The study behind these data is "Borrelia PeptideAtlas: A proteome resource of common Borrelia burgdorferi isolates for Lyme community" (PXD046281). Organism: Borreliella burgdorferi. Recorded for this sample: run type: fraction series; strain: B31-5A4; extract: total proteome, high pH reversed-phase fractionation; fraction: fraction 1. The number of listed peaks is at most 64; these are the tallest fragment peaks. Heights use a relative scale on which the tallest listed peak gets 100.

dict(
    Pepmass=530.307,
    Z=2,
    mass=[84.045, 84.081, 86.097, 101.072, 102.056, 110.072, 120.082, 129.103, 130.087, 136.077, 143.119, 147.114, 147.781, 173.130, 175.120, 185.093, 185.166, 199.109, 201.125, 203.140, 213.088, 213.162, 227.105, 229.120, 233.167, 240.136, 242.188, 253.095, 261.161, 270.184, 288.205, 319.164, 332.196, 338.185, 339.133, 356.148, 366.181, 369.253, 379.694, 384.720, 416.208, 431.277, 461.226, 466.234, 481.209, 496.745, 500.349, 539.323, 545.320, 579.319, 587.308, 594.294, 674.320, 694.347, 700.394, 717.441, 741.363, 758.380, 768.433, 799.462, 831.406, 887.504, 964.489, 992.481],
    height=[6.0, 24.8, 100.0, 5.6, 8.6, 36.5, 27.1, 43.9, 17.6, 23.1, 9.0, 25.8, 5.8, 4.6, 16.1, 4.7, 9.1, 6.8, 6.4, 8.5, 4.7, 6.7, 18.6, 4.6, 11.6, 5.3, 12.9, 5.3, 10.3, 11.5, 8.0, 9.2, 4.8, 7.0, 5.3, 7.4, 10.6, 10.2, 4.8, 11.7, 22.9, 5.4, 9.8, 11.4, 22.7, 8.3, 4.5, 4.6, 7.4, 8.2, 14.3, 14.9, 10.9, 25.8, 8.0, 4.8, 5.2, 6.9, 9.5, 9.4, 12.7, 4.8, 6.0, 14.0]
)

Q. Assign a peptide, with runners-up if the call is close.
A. KITN(deam)LEVNK [high, 98%]

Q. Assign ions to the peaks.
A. 84.05: imm E-H2O | 84.08: imm K-NH3 | 86.10: imm L/I | 102.06: imm E | 129.10: y1-H2O | 130.09: y1-NH3 | 147.11: y1 | 242.19: b2 | 261.16: y2 | 700.39: b6 | 799.46: b7

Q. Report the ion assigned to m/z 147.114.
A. The peak at m/z 147.114 is the ion y1, which here means the last residue (K), charge 1+.

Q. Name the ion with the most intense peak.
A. m/z 86.097 corresponds to imm L/I, i.e. the immonium ion of leucine or isoleucine.

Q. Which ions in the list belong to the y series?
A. y1 and y2.